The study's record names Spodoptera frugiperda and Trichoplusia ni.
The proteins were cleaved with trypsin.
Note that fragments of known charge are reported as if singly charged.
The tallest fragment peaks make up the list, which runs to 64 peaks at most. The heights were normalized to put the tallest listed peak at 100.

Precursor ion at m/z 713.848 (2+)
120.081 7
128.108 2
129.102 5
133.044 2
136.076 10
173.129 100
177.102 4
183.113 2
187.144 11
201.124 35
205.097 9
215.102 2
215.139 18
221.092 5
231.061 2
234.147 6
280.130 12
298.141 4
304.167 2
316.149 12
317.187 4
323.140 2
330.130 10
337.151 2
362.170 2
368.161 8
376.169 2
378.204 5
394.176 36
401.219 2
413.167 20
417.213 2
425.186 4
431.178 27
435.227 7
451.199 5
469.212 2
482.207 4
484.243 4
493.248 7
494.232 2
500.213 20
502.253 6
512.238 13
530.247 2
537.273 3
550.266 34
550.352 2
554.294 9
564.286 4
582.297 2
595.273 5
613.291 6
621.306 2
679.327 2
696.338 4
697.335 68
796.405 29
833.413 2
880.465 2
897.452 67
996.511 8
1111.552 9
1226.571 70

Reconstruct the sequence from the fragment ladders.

Taking the precursor at m/z 713.848 with its charge of 2+, we get a neutral mass of 1425.681 Da.

y ladder, starting at 19.018 for water plus a proton, read from the C-terminus:
y2 234.147: +215.129 = tentatively K + S, order unknown
y3 394.176: +160.029 = C(+57.02)
y4 493.248: +99.072 = V
y5 550.266: +57.018 = G
y6 697.335: +147.069 = F
y7 796.405: +99.070 = V
y8 897.452: +101.047 = T
y9 996.511: +99.059 = V
y10 1111.552: +115.041 = D
y11 1226.571: +115.019 = D
Subtract the last y ion from the whole peptide (MH+): 200.12 = tentatively L/I + S, or T + V, order unknown

b series, reading in from the N-terminus, initial value a proton (1.007):
b2 201.124: +200.117 = tentatively L/I + S, or T + V, order unknown
b3 316.149: +115.025 = D
b4 431.178: +115.029 = D
b5 530.247: +99.069 = V

Together the steps give [200.117 Da]DDVTVFGVC[+57.0215][215.129 Da], with each open stretch written as its mass.

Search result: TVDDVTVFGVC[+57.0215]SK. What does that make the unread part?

The gap of 200.117 is TV, calculated 200.116.
The gap of 215.129 is SK, calculated 215.127.
Total: 1425.681 Da calculated, 1425.681 Da from the precursor.

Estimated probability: 99%
Assigned peaks: {"a2": 173.129, "y11": 1226.571, "y6": 697.335, "y8": 897.452, "y3": 394.176, "b2": 201.124, "y5": 550.266, "y7": 796.405, "b4": 431.178, "b4-H2O": 413.167, "b5-H2O": 512.238, "b3": 316.149, "int VDD": 330.130, "int FG": 205.097, "y10": 1111.552, "y9": 996.511, "imm. F": 120.081, "y4": 493.248, "b6-H2O": 613.291, "a5": 502.253, "y2": 234.147, "y1-H2O": 129.102, "int FG-CO": 177.102, "b3-H2O": 298.141, "b5": 530.247, "int VFG": 304.167, "b2-H2O": 183.113, "int DD": 231.061, "imm. C(cam)": 133.044, "y3-H2O": 376.169, "y6-H2O": 679.327, "int VD": 215.102}